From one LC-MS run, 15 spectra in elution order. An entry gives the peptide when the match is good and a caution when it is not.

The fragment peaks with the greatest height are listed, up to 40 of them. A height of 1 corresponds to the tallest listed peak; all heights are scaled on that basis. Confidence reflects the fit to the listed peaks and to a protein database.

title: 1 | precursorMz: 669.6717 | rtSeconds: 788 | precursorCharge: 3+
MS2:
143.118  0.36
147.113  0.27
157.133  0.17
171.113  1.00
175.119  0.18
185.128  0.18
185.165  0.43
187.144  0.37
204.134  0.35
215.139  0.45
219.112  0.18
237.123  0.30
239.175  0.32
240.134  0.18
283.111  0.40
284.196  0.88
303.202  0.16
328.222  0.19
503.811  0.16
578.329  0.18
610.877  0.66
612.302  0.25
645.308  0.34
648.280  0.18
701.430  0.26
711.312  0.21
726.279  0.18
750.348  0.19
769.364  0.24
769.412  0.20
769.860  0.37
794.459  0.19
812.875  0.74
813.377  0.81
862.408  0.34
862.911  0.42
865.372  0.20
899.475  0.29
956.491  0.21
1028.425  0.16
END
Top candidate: VALVSGGGSGHEPSH[Carbamidomethyl]AGFVGK
How sure: speculative, 20%
Alternative assignments: VALVSGGGSGH[Carbamidomethyl]EPSHAGFVGK (speculative, 15%)
Fragment annotation, assuming the first: 143.118 [a2] | 147.113 [y1] | 171.113 [b2] | 204.134 [y2] | 284.196 [b3] | 303.202 [y3] | 578.329 [y6] | 769.364 [y16^2+] | 769.860 [y16^2+ isotope] | 812.875 [y17^2+] | 813.377 [y17^2+ isotope] | 862.408 [y18^2+] | 862.911 [y18^2+ isotope] | 956.491 [y9]

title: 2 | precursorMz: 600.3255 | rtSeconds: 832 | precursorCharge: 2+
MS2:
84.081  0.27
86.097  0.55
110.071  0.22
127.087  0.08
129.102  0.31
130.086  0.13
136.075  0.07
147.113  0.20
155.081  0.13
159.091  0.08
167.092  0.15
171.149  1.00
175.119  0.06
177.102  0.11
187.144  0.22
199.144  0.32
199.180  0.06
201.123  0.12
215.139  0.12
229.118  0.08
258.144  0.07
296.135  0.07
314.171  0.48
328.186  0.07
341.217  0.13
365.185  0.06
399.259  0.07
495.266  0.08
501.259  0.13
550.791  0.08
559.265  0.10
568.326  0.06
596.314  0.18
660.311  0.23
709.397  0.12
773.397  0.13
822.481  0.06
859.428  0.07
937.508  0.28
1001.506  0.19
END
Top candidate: VVDLITH[Carbamidomethyl]M[Oxidation]AK
How sure: fair, 75%
Alternative assignments: n/a
Fragment annotation: 84.081 [immonium K-NH3] | 86.097 [immonium L/I] | 110.071 [immonium H] | 129.102 [y1-H2O] | 130.086 [y1-NH3] | 147.113 [y1] | 171.149 [a2] | 187.144 [int. IT-CO] | 199.144 [b2] | 201.123 [y2-NH3] | 215.139 [int. IT] | 229.118 [int. DL] | 296.135 [int. TH[Carbamidomethyl]] | 314.171 [b3] | 328.186 [int. VDL] | 365.185 [y3] | 495.266 [y4-CH4SO] | 501.259 [y8^2+] | 550.791 [y9^2+] | 559.265 [y4] | 568.326 [prec-CH4SO^2+] | 596.314 [y5-CH4SO] | 660.311 [y5] | 709.397 [y6-CH4SO] | 773.397 [y6] | 822.481 [y7-CH4SO] | 937.508 [y8-CH4SO] | 1001.506 [y8]

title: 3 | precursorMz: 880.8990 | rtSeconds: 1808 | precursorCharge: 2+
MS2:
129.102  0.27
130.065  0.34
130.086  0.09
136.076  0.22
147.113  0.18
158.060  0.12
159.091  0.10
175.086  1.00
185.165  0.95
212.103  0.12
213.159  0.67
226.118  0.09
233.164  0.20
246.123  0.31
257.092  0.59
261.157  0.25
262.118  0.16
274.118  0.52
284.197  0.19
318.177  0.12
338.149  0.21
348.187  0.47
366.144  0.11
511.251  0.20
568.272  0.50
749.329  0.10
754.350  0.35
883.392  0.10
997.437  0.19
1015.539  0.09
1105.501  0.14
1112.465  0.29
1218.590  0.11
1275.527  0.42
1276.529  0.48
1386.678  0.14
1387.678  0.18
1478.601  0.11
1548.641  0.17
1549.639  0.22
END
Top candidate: LVAW[Oxidation]YDNEWGYSNK
How sure: good, 90%
Alternative assignments: n/a
Elemental formula: C82H109N19O25; Calculated mass: 1759.7842 Da; Species: Acetivibrio thermocellus
Fragment annotation: 129.102 [y1-H2O] | 130.086 [y1-NH3] | 136.076 [immonium Y] | 147.113 [y1] | 159.091 [immonium W] | 185.165 [a2] | 213.159 [b2] | 246.123 [int. AW[Oxidation]-CO] | 261.157 [y2] | 274.118 [int. AW[Oxidation]] | 284.197 [b3] | 338.149 [int. W[Oxidation]Y-CO] | 348.187 [y3] | 366.144 [int. W[Oxidation]Y] | 511.251 [y4] | 568.272 [y5] | 754.350 [y6] | 883.392 [y7] | 997.437 [y8] | 1112.465 [y9] | 1275.527 [y10] | 1276.529 [y10 isotope] | 1548.641 [y12] | 1549.639 [y12 isotope]

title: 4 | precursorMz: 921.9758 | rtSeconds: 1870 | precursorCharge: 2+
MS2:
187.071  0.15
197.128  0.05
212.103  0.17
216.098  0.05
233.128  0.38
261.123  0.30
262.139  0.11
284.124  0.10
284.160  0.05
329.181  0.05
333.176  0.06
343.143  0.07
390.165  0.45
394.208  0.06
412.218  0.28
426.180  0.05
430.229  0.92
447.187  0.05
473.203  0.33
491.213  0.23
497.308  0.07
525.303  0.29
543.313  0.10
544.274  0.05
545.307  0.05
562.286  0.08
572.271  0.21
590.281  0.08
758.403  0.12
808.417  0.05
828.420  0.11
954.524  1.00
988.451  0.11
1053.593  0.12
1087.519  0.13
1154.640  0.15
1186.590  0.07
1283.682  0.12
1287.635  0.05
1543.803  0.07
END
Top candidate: VIPNMTVVC[Carbamidomethyl]PADAVEAR at M+1
How sure: good, 85%
Alternative assignments: n/a
Elemental formula: C78H132N22O25S2; Calculated mass: 1840.9175 Da; Species: Acetivibrio thermocellus
Fragment annotation: 545.307 [y5] | 828.420 [y8] | 988.451 [y9] | 1087.519 [y10] | 1186.590 [y11] | 1287.635 [y12]

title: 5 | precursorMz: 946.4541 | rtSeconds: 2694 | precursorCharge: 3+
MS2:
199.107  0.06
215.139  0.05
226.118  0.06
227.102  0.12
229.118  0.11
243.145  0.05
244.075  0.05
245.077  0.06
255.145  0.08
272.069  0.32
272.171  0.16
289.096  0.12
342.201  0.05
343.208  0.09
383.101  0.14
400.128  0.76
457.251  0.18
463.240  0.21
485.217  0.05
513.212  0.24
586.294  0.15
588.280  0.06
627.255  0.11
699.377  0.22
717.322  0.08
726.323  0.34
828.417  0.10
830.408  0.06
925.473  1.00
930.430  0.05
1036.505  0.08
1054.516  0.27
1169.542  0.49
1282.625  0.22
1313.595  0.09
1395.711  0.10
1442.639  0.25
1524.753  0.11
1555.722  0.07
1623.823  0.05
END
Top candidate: C[Carbamidomethyl]QQ[Ammonia-loss]LNVDMNKVEIIDEPELENAPR
How sure: tentative, 60%
Alternative assignments: C[Carbamidomethyl]Q[Ammonia-loss]QLNVDMNKVEIIDEPELENAPR (speculative, 10%)
Fragment annotation, assuming the first: 199.107 [int. EP-CO] | 227.102 [int. EP] | 229.118 [int. VE] | 243.145 [int. NK] | 245.077 [int. DE] | 255.145 [y2-NH3] | 272.069 [b2-NH3] | 272.171 [y2] | 289.096 [b2] | 342.201 [int. VEI] | 343.208 [y3] | 383.101 [b3-NH3] | 400.128 [b3] | 457.251 [y4] | 463.240 [y8^2+] | 485.217 [a4] | 513.212 [b4] | 586.294 [y5] | 627.255 [b5] | 699.377 [y6] | 726.323 [b6] | 828.417 [y7] | 925.473 [y8] | 1036.505 [y9-H2O] | 1054.516 [y9] | 1169.542 [y10] | 1282.625 [y11] | 1313.595 [b11] | 1395.711 [y12] | 1442.639 [b12] | 1524.753 [y13] | 1555.722 [b13] | 1623.823 [y14]

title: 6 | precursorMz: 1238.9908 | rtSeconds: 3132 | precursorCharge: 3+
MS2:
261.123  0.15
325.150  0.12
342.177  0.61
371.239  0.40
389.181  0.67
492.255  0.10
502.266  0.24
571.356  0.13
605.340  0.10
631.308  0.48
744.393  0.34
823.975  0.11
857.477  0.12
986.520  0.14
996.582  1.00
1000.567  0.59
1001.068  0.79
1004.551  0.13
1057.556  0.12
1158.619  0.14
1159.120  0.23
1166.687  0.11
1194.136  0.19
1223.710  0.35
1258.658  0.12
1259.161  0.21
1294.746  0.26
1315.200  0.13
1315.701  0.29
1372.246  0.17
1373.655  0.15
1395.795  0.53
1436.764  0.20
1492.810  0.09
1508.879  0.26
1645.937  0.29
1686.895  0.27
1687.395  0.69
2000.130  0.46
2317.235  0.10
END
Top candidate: NNIPYQLEILEAGGSDPGSIHLTAGGIPSGAISIPVR at M+1
How sure: good, 90%
Alternative assignments: n/a
Elemental formula: C164H265N45O53; Calculated mass: 3712.9424 Da; Species: Acetivibrio thermocellus
Fragment annotation: 261.123 [int. PY] | 325.150 [b3-NH3] | 342.177 [b3] | 371.239 [y3] | 389.181 [int. PYQ] | 492.255 [int. PGSIH] | 502.266 [int. IPYQ] | 571.356 [y5] | 605.340 [int. PGSIHL] | 631.308 [int. PYQLE] | 744.393 [int. PYQLEI] | 996.582 [y10] | 1000.567 [y21^2+] | 1001.068 [y21^2+ isotope] | 1158.619 [y25^2+] | 1159.120 [y25^2+ isotope] | 1166.687 [y12] | 1194.136 [y26^2+] | 1223.710 [y13] | 1258.658 [y27^2+] | 1259.161 [y27^2+ isotope] | 1294.746 [y14] | 1315.200 [y28^2+] | 1315.701 [y28^2+ isotope] | 1395.795 [y15] | 1492.810 [y31^2+] | 1508.879 [y16] | 1645.937 [y17] | 1686.895 [y34^2+] | 1687.395 [y34^2+ isotope] | 2000.130 [y21]

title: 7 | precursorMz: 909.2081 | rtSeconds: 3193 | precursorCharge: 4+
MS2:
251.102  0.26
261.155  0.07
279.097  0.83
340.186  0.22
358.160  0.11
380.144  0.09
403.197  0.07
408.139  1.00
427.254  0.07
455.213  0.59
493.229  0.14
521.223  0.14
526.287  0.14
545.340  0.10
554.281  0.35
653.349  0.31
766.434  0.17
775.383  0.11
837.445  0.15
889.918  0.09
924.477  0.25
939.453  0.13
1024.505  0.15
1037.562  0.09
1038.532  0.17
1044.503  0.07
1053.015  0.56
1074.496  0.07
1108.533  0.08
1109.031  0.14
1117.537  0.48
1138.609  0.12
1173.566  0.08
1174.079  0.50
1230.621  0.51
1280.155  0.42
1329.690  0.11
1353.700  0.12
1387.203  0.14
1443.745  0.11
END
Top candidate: YDEIPELDVVIIEGGIVNDENREFAEELREK at M+1
How sure: firm, 99%
Alternative assignments: n/a
Elemental formula: C159H250N40O57; Calculated mass: 3631.7894 Da; Species: Methanothermobacter thermautotrophicus
Fragment annotation: 251.102 [a2] | 279.097 [b2] | 340.186 [int. EIP] | 358.160 [int. DEI] | 380.144 [a3] | 408.139 [b3] | 427.254 [int. LDVV] | 455.213 [int. DEIP] | 493.229 [a4] | 521.223 [b4] | 545.340 [y4] | 554.281 [int. PELDV] | 653.349 [int. PELDVV] | 775.383 [y12^2+] | 889.918 [y14^2+] | 939.453 [y15^2+] | 1024.505 [y17^2+] | 1044.503 [y18-NH3^2+] | 1053.015 [y18^2+] | 1074.496 [b9] | 1108.533 [y19-H2O^2+] | 1109.031 [y19-NH3^2+] | 1117.537 [y19^2+] | 1173.566 [b10] | 1174.079 [y20^2+] | 1230.621 [y21^2+] | 1280.155 [y22^2+] | 1329.690 [y23^2+] | 1387.203 [y24^2+] | 1443.745 [y25^2+]

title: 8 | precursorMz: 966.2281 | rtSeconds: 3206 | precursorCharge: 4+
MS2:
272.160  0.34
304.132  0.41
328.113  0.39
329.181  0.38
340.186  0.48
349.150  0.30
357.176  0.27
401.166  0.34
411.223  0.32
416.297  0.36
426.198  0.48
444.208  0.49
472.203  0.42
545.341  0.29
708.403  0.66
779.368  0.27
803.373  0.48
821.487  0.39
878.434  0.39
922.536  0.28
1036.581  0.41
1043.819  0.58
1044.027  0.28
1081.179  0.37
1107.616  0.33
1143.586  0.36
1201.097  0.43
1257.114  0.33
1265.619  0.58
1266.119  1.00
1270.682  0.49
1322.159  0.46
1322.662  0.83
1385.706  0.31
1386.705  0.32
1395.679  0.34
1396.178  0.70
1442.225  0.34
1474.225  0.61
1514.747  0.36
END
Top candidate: SLAGDIDLEGVM[Oxidation]IEDSLNSEKLEDYANTLYELRK at M+2
How sure: firm, 99%
Alternative assignments: n/a
Elemental formula: C166H267N41O62S; Calculated mass: 3858.8721 Da; Species: Acetivibrio thermocellus
Fragment annotation: 272.160 [b3] | 304.132 [int. GVM[Oxidation]] | 329.181 [b4] | 349.150 [int. YAN] | 357.176 [int. LAGD] | 401.166 [int. GDID] | 416.297 [y3] | 426.198 [b5-H2O] | 444.208 [b5] | 545.341 [y4] | 708.403 [y5] | 821.487 [y6] | 922.536 [y7] | 1036.581 [y8] | 1107.616 [y9] | 1143.586 [y19^2+] | 1201.097 [y20^2+] | 1257.114 [y21-NH3^2+] | 1265.619 [y21^2+] | 1266.119 [y21^2+ isotope] | 1270.682 [y10] | 1322.159 [y22^2+] | 1322.662 [y22^2+ isotope] | 1385.706 [y11] | 1386.705 [y11 isotope] | 1395.679 [y23^2+] | 1396.178 [y23^2+ isotope] | 1514.747 [y12]

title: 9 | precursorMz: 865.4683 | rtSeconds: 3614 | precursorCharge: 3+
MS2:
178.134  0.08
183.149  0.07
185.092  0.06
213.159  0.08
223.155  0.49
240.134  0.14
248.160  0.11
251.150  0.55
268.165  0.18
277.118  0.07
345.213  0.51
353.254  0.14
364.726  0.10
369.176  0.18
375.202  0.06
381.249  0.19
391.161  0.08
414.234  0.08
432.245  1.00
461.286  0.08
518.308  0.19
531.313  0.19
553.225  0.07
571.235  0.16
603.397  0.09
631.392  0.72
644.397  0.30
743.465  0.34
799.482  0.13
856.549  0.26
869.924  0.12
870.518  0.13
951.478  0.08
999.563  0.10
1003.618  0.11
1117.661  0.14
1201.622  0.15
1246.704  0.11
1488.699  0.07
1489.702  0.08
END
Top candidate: no confident match

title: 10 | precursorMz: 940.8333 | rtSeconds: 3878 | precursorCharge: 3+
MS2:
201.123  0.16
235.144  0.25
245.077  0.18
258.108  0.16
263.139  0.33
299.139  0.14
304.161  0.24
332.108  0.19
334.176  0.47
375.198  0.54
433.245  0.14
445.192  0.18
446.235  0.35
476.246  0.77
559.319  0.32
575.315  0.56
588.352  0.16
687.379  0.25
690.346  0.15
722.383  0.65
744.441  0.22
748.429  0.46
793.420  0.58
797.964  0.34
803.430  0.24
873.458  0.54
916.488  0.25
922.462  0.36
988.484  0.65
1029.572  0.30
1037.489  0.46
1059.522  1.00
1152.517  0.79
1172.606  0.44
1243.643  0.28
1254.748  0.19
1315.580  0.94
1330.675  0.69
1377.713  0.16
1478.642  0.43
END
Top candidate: unknown

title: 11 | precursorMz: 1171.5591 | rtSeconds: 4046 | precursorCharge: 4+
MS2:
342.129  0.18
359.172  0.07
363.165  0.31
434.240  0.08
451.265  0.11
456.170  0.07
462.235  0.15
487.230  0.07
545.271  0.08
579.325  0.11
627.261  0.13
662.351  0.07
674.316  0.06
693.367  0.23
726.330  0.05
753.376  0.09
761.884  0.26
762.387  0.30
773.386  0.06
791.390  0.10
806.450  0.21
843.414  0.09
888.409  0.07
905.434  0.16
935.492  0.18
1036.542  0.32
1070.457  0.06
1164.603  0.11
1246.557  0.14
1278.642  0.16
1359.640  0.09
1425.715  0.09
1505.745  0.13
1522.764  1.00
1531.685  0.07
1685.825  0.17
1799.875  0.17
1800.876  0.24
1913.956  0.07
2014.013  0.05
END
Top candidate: YQAVSLENPEDIGDVSEQQFSSIMTLNYPFNQTELNQYLR at M+2
How sure: good, 90%
Alternative assignments: n/a
Elemental formula: C206H310N52O71S; Calculated mass: 4680.1966 Da; Species: Acetivibrio thermocellus
Fragment annotation: 342.129 [int. PED] | 359.172 [int. PFN] | 363.165 [b3] | 434.240 [y3-NH3] | 451.265 [y3] | 456.170 [int. NPED] | 462.235 [b4] | 487.230 [int. PFNQ] | 579.325 [y4] | 627.261 [int. PEDIGD] | 662.351 [b6] | 693.367 [y5] | 753.376 [y12-NH3^2+] | 761.884 [y12^2+] | 762.387 [y12^2+ isotope] | 773.386 [b7-H2O] | 791.390 [b7] | 806.450 [y6] | 843.414 [y13^2+] | 888.409 [b8-NH3] | 905.434 [b8] | 935.492 [y7] | 1036.542 [y8] | 1164.603 [y9] | 1246.557 [b11] | 1278.642 [y10] | 1359.640 [b12] | 1425.715 [y11] | 1505.745 [y12-NH3] | 1522.764 [y12] | 1531.685 [b14] | 1685.825 [y13] | 1799.875 [y14] | 1800.876 [y14 isotope] | 2014.013 [y16]

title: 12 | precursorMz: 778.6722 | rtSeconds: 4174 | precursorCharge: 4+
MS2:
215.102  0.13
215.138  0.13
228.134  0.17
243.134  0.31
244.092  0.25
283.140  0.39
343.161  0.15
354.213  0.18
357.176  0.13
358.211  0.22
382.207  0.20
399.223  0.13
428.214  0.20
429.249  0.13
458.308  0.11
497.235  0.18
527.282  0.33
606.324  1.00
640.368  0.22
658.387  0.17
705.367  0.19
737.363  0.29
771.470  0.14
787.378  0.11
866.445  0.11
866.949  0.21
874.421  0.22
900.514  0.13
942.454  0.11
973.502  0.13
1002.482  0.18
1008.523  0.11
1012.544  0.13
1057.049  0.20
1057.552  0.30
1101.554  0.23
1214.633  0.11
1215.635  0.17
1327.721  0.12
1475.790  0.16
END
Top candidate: ALQDVLPLFPANVDAAFLIVQHMPGGFTK at M+2
How sure: good, 90%
Alternative assignments: n/a
Elemental formula: C146H225N35O38S; Calculated mass: 3108.6470 Da; Species: Acetivibrio thermocellus
Fragment annotation: 215.102 [int. DV] | 228.134 [int. VQ] | 244.092 [int. QD] | 283.140 [int. PAN] | 343.161 [int. QDV] | 357.176 [int. LQD] | 358.211 [int. PLF] | 382.207 [int. PANV] | 428.214 [b4] | 429.249 [int. LFPA] | 497.235 [int. PANVD] | 527.282 [b5] | 606.324 [y6] | 640.368 [b6] | 737.363 [y7] | 866.445 [y16^2+] | 866.949 [y16^2+ isotope] | 874.421 [y8] | 1002.482 [y9] | 1008.523 [y19^2+] | 1057.049 [y20^2+] | 1057.552 [y20^2+ isotope] | 1101.554 [y10] | 1214.633 [y11] | 1215.635 [y11 isotope] | 1327.721 [y12] | 1475.790 [b14-H2O]

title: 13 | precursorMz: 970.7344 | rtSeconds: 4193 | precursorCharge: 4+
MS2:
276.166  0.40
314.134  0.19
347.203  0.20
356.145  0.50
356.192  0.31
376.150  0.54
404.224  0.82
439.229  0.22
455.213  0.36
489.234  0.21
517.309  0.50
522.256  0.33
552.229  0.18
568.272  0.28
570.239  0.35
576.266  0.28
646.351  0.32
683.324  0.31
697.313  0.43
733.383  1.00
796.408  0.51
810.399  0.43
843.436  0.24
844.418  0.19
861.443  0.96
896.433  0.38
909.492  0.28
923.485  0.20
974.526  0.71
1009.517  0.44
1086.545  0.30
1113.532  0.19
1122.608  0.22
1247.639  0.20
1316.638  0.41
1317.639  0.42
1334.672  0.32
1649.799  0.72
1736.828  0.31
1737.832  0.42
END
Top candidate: VNPEEVDLIIVTTETPDYLSPSMSC[Carbamidomethyl]LIQSEIGATR at M+2
How sure: good, 90%
Alternative assignments: n/a
Elemental formula: C167H273N41O60S2; Calculated mass: 3876.9013 Da; Species: Acetivibrio thermocellus
Fragment annotation: 276.166 [y2] | 314.134 [int. TPD] | 347.203 [y3] | 356.145 [int. PEE] | 376.150 [int. PDY] | 404.224 [y4] | 455.213 [int. PEEV] | 489.234 [int. PDYL] | 517.309 [y5] | 552.229 [b5-NH3] | 570.239 [int. PEEVD] | 576.266 [int. PDYLS] | 646.351 [y6] | 683.324 [int. PEEVDL] | 733.383 [y7] | 843.436 [y8-H2O] | 844.418 [y8-NH3] | 861.443 [y8] | 896.433 [b8] | 974.526 [y9] | 1009.517 [b9] | 1122.608 [b10] | 1247.639 [y11] | 1317.639 [y12-NH3] | 1334.672 [y12] | 1649.799 [y15] | 1736.828 [y16] | 1737.832 [y16 isotope]

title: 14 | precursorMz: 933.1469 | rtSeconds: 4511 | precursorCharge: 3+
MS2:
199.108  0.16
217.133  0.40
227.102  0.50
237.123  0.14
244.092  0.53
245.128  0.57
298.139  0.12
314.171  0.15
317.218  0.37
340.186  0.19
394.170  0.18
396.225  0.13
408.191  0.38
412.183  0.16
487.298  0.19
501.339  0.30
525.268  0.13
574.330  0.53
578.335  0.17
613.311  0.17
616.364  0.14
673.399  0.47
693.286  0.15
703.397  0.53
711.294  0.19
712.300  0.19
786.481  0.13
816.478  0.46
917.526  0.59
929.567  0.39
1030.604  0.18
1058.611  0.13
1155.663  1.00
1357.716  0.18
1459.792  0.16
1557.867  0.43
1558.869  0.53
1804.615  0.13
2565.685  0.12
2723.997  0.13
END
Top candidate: ENVSLLAGFPFYTSDPELLSDALGLK at M+1
How sure: good, 90%
Alternative assignments: n/a
Elemental formula: C129H198N28O41; Calculated mass: 2795.4269 Da; Species: Coprothermobacter proteolyticus
Fragment annotation: 244.092 [b2] | 317.218 [y3] | 340.186 [int. PEL] | 408.191 [int. PFY] | 412.183 [b4-H2O] | 501.339 [y5] | 525.268 [b5-H2O] | 578.335 [y11^2+] | 616.364 [y6] | 703.397 [y7] | 711.294 [int. PFYTSD] | 712.300 [int. PFYTSD isotope] | 816.478 [y8] | 929.567 [y9] | 1058.611 [y10] | 1155.663 [y11] | 1357.716 [y13]

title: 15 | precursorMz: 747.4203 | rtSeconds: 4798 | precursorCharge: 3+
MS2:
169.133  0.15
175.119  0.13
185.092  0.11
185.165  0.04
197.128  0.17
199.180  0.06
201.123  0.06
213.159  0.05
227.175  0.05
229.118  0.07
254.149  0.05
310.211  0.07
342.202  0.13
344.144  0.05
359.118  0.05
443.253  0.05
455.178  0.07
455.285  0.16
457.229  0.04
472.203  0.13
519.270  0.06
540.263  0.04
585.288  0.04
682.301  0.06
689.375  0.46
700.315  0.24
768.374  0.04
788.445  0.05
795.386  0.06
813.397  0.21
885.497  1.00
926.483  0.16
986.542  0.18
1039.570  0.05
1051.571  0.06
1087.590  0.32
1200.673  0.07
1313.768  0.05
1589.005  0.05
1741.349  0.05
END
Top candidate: QDDLIDLILITTPVGIIC[Carbamidomethyl]AR at M+1
How sure: firm, 99%
Alternative assignments: n/a
Elemental formula: C99H171N25O31S; Calculated mass: 2238.2294 Da; Species: Thermoclostridium stercorarium
Fragment annotation: 169.133 [int. PV-CO] | 175.119 [y1] | 197.128 [int. PV] | 199.180 [int. LI-CO] | 201.123 [int. DL-CO] | 227.175 [int. LI] | 229.118 [int. DL] | 254.149 [int. PVG] | 342.202 [int. DLI] | 344.144 [int. DDL] | 359.118 [b3] | 443.253 [y8^2+] | 455.178 [b4-NH3] | 455.285 [int. LIDL] | 457.229 [int. DDLI] | 472.203 [b4] | 519.270 [y4] | 585.288 [b5] | 682.301 [b6-H2O] | 689.375 [y6] | 700.315 [b6] | 788.445 [y7] | 795.386 [b7-H2O] | 813.397 [b7] | 885.497 [y8] | 926.483 [b8] | 986.542 [y9] | 1039.570 [b9] | 1087.590 [y10] | 1200.673 [y11] | 1313.768 [y12]

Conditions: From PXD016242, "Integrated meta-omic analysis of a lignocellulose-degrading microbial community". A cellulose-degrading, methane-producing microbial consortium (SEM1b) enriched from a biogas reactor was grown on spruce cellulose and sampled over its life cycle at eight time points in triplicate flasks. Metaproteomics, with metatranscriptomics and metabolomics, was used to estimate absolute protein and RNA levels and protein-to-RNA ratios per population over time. The sample: organism: SEM1b microbial consortium (Ruminiclostridium thermocellum, Coprothermobacter proteolyticus, Methanothermobacter thermautotrophicus and others); material: cells from culture; medium: spruce cellulose medium; time: 13 h. Cleavage enzyme: trypsin. Measured on Q Exactive (HCD).